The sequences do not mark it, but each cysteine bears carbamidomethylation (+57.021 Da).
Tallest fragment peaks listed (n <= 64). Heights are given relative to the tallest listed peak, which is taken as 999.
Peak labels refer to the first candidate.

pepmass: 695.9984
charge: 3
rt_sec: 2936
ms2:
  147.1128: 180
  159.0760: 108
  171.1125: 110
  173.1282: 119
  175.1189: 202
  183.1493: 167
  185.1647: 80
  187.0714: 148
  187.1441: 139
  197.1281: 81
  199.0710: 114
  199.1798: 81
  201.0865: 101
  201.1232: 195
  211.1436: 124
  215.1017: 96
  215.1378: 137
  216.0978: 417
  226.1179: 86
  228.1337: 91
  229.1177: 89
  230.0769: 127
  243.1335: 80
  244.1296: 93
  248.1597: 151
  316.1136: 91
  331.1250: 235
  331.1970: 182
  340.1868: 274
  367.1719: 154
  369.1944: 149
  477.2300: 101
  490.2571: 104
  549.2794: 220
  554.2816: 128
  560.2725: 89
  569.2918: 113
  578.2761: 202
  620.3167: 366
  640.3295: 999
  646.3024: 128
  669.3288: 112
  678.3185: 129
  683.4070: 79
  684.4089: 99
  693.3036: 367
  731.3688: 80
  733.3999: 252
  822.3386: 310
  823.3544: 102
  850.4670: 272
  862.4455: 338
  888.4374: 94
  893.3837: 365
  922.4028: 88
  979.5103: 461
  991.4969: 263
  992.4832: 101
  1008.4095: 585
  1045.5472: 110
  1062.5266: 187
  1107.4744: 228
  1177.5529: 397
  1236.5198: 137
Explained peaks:
640.33: b6
1008.41: y9
979.51: b9
216.10: int. TN
693.30: y6
893.38: y8
822.34: y7
340.19: int. PIE
850.47: b8
331.13: int. DTN
1107.47: y10
578.28: y5
201.12: int. EV-CO
147.11: y1
183.15: int. PI-CO
248.16: y2
369.19: b7^2
187.07: int. DA
1236.52: y11
215.14: int. IE-CO
554.28: int. PIEVD
230.08: int. ND
211.14: int. PI
569.29: b5
171.11: int. VA
159.08: int. DA-CO
490.26: b9^2
477.23: y4
201.09: int. AE
215.10: int. VD
244.13: b2
316.11: int. DAE
229.12: int. EV
226.12: b2-H2O
197.13: int. PV
243.13: int. IE
Candidates, best first:
- KDEPVAPIEVDAEDTNDTK - 99%
Modified residues: none
Formula: C87H140N22O37
Theoretical neutral mass: 2084.9750 Da
Precursor error: -0.8 ppm
Intensity explained: 63%
Bond coverage: 14 of 18
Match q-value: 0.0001
From protein: Nucleolar protein NOP5 (GL50803_005359, A8BBN0)
Protein's organism: Giardia intestinalis

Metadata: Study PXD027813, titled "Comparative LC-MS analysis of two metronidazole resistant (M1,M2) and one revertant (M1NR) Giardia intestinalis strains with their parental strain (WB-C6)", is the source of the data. Derived from Giardia lamblia ATCC 50803. Proteomic comparison of two UV-mutagenesis-derived, in vitro selected metronidazole-resistant Giardia intestinalis lines (M1, M2) and a spontaneous sensitive revertant (M1NR) with their parental line WB-C6, to find changes underlying metronidazole resistance. Four replicates per line were grown without metronidazole; M1 was also grown with 20 µM metronidazole. Recorded for this sample: material: trophozoite cells; medium: TYI-S-33; strain: WB-C6; genotype: parental, metronidazole sensitive. Digestion protease: trypsin. MS2 spectra: HCD, acquired on Q Exactive Plus.